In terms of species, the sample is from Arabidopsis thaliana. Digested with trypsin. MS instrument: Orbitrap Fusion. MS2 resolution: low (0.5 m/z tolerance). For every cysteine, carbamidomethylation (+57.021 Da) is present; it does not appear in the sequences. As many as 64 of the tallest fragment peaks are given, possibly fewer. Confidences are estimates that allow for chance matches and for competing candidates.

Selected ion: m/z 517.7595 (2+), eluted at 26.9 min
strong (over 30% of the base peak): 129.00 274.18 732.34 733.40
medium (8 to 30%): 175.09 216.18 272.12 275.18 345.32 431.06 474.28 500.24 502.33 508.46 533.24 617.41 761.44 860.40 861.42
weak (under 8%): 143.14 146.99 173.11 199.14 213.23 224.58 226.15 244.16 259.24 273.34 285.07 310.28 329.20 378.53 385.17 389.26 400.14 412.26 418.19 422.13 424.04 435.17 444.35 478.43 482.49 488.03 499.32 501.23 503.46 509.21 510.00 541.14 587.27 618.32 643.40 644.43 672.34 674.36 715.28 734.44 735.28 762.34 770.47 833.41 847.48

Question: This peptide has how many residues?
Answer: 9 residues.

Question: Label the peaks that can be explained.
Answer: 274.18 (y2 +VR), 389.26 (y3 +D), 502.33 (y4 +I), 617.41 (y5 +D), 732.34 (y6 +D), 474.28 (y8^2 +SK), 418.19 (b4), 533.24 (b5 +D), 761.44 (b7 +ID), 285.07 (b3-18), 400.14 (b4-18), 146.99 (a2), 175.09 (b2 or y1), 431.06 (y7^2 or b8^2), 860.40 (b8 or y7), 503.46 (y4 iso1), 733.40 (y6 iso1), 762.34 (b7 iso1)

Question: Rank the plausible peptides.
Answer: SSKDDIDVR [high, 99%]

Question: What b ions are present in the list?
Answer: b4, b5 and b7.